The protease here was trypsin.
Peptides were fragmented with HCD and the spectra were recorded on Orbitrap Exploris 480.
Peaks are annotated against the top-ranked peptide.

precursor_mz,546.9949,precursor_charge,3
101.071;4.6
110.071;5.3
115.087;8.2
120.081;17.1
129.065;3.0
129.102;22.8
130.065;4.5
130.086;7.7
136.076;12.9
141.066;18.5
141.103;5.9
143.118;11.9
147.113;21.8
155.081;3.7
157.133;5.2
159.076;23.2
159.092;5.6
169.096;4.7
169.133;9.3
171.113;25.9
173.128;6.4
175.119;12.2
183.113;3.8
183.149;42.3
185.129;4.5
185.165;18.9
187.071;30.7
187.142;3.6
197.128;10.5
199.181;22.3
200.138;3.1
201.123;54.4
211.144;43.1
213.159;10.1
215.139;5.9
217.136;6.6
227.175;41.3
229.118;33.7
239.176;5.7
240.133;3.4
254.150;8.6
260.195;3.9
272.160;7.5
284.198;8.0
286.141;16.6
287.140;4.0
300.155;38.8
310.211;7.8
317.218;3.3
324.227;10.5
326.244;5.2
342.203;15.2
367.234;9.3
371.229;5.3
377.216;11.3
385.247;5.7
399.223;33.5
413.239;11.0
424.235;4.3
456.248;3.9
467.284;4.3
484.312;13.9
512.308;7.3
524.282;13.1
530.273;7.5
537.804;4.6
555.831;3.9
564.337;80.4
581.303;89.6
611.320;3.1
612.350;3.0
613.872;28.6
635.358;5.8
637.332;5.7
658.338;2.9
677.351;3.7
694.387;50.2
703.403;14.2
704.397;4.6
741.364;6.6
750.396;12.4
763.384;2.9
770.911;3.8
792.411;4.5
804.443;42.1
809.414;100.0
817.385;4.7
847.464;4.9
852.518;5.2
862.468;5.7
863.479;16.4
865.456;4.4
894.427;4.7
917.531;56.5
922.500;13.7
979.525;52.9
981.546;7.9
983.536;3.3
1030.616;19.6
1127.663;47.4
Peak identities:
147.113 → y1 +K
703.403 → y6
804.443 → y7 +T
917.531 → y8 +I
1030.616 → y9 +I
1127.663 → y10 +P
564.337 → y10++
613.872 → y11++ +V
187.071 → b2 +AD
300.155 → b3 +L
413.239 → b4 +L
512.308 → b5 +V
129.102 → y1-H2O
130.086 → y1-NH3
371.229 → y3-H2O
159.076 → a2
272.160 → a3
385.247 → a4
484.312 → a5
310.211 → int. LVP
324.227 → int. PII
326.244 → int. LLV
342.203 → int. DLL
Proposed sequence: ADLLVPIITGEKLEK, very high
Formula: C75H131N17O23
Mass error: +1.5 ppm
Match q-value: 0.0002
Measured neutral mass: 1637.963 Da
Probable second peptide in the scan: LGIDLGFTTR, charge 2, m/z 546.81; its peaks: b2 171.113, y1 175.119, b3 284.198, y3 377.216, b4 399.223, y4 524.282, y5 581.303, y6 694.387, y7 809.414, y8 922.500, y9 979.525